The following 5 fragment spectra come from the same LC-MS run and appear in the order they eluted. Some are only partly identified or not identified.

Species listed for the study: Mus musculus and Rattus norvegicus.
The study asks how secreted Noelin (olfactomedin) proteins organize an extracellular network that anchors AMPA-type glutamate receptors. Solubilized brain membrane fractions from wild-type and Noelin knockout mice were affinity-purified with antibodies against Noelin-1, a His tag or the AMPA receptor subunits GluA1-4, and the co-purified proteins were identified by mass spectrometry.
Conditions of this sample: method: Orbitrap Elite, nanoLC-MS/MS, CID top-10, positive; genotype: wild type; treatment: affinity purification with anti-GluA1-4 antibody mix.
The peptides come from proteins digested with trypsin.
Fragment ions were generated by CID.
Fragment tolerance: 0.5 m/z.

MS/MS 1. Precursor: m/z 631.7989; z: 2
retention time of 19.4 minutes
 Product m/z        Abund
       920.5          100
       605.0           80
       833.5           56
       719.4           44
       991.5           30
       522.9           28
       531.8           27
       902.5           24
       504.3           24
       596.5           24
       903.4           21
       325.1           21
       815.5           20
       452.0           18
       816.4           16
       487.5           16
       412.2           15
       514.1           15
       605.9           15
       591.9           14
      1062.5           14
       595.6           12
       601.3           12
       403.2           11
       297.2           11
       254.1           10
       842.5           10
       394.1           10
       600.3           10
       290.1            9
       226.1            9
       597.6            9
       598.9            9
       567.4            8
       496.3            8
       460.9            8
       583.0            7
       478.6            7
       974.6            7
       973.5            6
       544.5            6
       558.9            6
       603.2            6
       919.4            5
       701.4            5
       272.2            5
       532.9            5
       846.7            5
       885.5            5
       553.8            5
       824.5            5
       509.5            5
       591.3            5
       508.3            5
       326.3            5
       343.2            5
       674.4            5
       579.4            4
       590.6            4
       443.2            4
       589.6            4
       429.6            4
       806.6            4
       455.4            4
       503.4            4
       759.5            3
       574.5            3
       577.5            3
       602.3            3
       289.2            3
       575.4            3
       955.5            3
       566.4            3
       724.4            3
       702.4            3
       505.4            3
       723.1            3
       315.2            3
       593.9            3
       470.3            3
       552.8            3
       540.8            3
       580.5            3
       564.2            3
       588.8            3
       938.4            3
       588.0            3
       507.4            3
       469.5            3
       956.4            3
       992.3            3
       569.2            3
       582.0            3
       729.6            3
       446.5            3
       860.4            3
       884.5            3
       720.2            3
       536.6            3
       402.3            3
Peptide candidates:
1. EAAASNTNTLN[Deamidated]R: 98%
Molecular formula: C49H83N17O22 | Explained intensity: 49% | Neutral mass: 1261.583 Da | Order not shown by the fragments: E1-A2, T7-N8, N11-R12
Fragment assignments: 920.5 [y(8)], 833.5 [y(7)], 719.4 [y(6)], 991.5 [y(9)], 522.9 [y(10)-H2O^2], 531.8 [y(10)^2], 902.5 [y(8)-H2O], 504.3 [y(4)], 325.1 [b(4)-H2O], 815.5 [y(7)-H2O], 412.2 [b(5)-H2O], 1062.5 [y(10)], 601.3 [y(5)-NH3], 403.2 [y(3)], 254.1 [b(3)-H2O], 842.5 [b(9)-H2O], 600.3 [y(5)-H2O], 290.1 [y(2)], 701.4 [y(6)-H2O], 343.2 [b(4)], 759.5 [b(8)], 602.3 [y(5)-NH3 13C], 955.5 [b(10)-H2O], 505.4 [y(4) 13C], 315.2 [a(4)], 860.4 [b(9)], 402.3 [a(5)]

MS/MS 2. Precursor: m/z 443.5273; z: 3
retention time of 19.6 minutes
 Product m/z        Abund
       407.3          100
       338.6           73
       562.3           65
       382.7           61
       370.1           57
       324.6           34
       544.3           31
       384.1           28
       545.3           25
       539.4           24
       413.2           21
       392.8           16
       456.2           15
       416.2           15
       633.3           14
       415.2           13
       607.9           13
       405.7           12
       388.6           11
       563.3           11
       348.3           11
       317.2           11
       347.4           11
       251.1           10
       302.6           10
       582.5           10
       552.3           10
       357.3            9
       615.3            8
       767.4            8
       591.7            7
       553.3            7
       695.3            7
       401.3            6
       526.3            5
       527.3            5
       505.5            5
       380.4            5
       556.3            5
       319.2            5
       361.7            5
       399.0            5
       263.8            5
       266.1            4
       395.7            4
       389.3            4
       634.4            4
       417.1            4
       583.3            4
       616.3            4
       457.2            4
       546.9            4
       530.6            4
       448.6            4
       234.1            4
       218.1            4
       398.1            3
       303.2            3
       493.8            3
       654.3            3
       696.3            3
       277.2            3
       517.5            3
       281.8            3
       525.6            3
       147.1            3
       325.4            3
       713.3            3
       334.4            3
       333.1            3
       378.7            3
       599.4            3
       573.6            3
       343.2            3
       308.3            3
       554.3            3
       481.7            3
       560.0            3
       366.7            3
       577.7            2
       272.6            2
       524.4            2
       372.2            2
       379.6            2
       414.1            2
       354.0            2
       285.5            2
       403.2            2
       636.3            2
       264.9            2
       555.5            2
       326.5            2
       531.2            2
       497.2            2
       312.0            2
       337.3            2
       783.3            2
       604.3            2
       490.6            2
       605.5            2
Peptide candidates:
1. IHMGNC[Carbamidomethyl]AEN[Ammonia-loss]TAK: 70%
2. other: 30%
Neutral mass: 1327.560 Da
Fragment assignments: 392.8 [b(7)^2], 416.2 [y(4)], 388.6 [y(7)^2], 348.3 [b(6)-H2O^2], 251.1 [b(2)], 357.3 [b(6)^2], 319.2 [y(3)], 417.1 [y(4) 13C], 218.1 [y(2)], 147.1 [y(1)], 713.3 [b(6)]

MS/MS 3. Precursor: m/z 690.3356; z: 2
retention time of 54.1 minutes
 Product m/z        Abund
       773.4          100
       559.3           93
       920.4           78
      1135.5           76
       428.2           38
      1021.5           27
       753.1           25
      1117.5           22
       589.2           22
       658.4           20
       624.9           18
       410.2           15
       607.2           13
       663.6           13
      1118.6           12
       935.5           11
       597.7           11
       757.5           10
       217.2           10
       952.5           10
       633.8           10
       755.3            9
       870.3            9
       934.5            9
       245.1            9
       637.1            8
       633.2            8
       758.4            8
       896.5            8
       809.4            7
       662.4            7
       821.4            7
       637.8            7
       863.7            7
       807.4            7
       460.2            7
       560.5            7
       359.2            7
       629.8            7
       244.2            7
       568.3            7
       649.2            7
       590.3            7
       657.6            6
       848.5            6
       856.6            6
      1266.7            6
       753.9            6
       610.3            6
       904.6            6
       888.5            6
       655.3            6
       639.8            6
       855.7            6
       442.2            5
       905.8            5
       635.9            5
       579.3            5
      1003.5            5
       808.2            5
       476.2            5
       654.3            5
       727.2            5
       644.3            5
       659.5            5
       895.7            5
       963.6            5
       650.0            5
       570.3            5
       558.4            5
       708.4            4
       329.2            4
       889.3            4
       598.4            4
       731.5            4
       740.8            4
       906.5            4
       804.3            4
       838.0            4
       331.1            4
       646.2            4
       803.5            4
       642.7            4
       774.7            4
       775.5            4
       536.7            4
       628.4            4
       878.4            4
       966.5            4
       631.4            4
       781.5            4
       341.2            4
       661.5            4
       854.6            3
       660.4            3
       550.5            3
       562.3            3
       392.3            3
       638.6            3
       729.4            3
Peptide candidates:
1. IMNTFS[Formyl]VMPSPK: 90%
Molecular formula: C61H98N14O18S2 | Explained intensity: 61% | Neutral mass: 1378.657 Da | Order not shown by the fragments: P9-S10, P11-K12
Fragment assignments: 773.4 [y(7)], 559.3 [y(5)], 920.4 [y(8)], 1135.5 [y(10)], 428.2 [y(4)], 1021.5 [y(9)], 1117.5 [y(10)-H2O], 589.2 [b(5)-H2O], 658.4 [y(6)], 624.9 [y(11)-H2O^2], 410.2 [y(4)-H2O], 607.2 [b(5)], 935.5 [b(8)-NH3], 217.2 [a(2)], 952.5 [b(8)], 633.8 [y(11)^2], 755.3 [y(7)-H2O], 934.5 [b(8)-H2O], 245.1 [b(2)], 821.4 [b(7)], 460.2 [b(4)], 560.5 [y(5) 13C], 359.2 [b(3)], 244.2 [y(2)], 442.2 [b(4)-H2O], 579.3 [a(5)], 1003.5 [y(9)-H2O], 659.5 [y(6) 13C], 804.3 [b(7)-NH3], 341.2 [b(3)-H2O]

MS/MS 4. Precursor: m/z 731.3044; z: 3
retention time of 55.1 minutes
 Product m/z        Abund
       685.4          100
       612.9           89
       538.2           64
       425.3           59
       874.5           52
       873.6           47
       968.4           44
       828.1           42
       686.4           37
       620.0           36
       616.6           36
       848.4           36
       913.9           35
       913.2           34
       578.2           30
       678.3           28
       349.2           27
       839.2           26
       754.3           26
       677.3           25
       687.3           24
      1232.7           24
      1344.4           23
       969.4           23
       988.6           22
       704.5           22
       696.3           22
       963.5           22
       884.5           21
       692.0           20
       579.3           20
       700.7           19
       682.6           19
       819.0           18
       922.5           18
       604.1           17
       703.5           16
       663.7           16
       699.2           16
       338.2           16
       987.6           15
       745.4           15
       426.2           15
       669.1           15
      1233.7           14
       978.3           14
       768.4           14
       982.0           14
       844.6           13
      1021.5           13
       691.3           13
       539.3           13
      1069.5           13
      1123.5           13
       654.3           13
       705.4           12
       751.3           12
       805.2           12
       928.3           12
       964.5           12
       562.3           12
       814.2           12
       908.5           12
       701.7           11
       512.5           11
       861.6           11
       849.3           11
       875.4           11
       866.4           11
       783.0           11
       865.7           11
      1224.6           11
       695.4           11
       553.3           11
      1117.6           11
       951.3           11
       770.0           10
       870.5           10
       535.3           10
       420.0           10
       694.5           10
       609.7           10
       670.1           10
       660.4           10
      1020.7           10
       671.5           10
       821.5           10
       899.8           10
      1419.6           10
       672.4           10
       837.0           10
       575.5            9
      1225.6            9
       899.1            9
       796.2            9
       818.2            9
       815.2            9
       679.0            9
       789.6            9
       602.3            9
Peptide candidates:
1. YGKPGC[Trioxidation]NAETC[Carbamidomethyl]DYFLSYR: 85%
2. other: 15%
Molecular formula: C94H134N24O33S2 | Explained intensity: 44% | Neutral mass: 2190.891 Da | Order not shown by the fragments: Y1-K3, G5-C6, A8-E9, Y17-R18
Fragment assignments: 685.4 [y(5)], 612.9 [y(9)^2], 538.2 [y(4)], 425.3 [y(3)], 873.6 [y(14)^2], 968.4 [b(9)], 828.1 [b(14)^2], 686.4 [y(5) 13C], 848.4 [y(6)], 349.2 [b(3)], 754.3 [b(13)^2], 677.3 [y(10)^2 or y(17)^3], 1344.4 [b(12)], 969.4 [b(9) 13C], 963.5 [y(7)], 884.5 [b(15)^2], 922.5 [y(15)^2], 338.2 [y(2)], 426.2 [y(3) 13C], 768.4 [b(7)], 539.3 [y(4) 13C], 1123.5 [y(8)], 654.3 [b(6)], 751.3 [b(7)-NH3], 964.5 [y(7) 13C], 849.3 [y(6) 13C], 1224.6 [y(9)], 770.0 [y(12)^2], 535.3 [b(10)^2], 1225.6 [y(9) 13C]

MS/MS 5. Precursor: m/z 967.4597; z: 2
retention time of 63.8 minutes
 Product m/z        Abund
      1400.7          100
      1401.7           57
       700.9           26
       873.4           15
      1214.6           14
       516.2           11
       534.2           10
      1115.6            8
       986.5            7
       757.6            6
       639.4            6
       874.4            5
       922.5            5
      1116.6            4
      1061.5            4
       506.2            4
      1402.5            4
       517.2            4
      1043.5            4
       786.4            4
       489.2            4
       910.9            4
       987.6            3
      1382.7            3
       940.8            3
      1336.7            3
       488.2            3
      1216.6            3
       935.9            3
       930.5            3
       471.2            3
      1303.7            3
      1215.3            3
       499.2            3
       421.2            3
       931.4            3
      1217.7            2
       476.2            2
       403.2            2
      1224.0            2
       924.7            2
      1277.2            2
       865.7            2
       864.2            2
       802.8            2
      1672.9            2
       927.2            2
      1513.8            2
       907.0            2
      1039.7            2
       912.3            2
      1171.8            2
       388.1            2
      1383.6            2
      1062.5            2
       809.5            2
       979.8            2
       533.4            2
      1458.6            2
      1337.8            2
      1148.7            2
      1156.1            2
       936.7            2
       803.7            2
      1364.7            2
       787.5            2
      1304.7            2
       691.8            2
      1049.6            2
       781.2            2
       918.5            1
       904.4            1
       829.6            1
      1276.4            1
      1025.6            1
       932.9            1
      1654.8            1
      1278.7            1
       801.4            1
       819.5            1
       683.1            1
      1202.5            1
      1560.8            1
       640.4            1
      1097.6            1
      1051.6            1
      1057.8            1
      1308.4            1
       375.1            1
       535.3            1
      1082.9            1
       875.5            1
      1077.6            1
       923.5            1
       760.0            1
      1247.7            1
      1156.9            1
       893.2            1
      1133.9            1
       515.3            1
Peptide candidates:
1. GFN[Deamidated]TLPSTEISM[Oxidation]YTLSR: 95%
Molecular formula: C84H132N20O30S | Explained intensity: 68% | Neutral mass: 1932.905 Da | Order not shown by the fragments: G1-F2, N3-T4, T14-L15, S16-R17
Fragment assignments: 1400.7 [y(12)], 1401.7 [y(12) 13C], 700.9 [y(12)^2], 873.4 [y(7)], 516.2 [b(5)-H2O], 534.2 [b(5)], 1115.6 [y(9)], 986.5 [y(8)], 757.6 [y(13)^2], 639.4 [y(5)], 874.4 [y(7) 13C], 1116.6 [y(9) 13C], 1061.5 [b(10)], 506.2 [a(5)], 1043.5 [b(10)-H2O], 786.4 [y(6)], 987.6 [y(8) 13C], 1382.7 [y(12)-H2O], 1216.6 [y(10)], 1303.7 [y(11)], 421.2 [b(4)], 1217.7 [y(10) 13C], 476.2 [y(4)], 403.2 [b(4)-H2O], 865.7 [y(15)^2], 1672.9 [b(15)], 1062.5 [b(10) 13C], 787.5 [y(6) 13C], 1304.7 [y(11) 13C], 640.4 [y(5) 13C], 535.3 [b(5) 13C]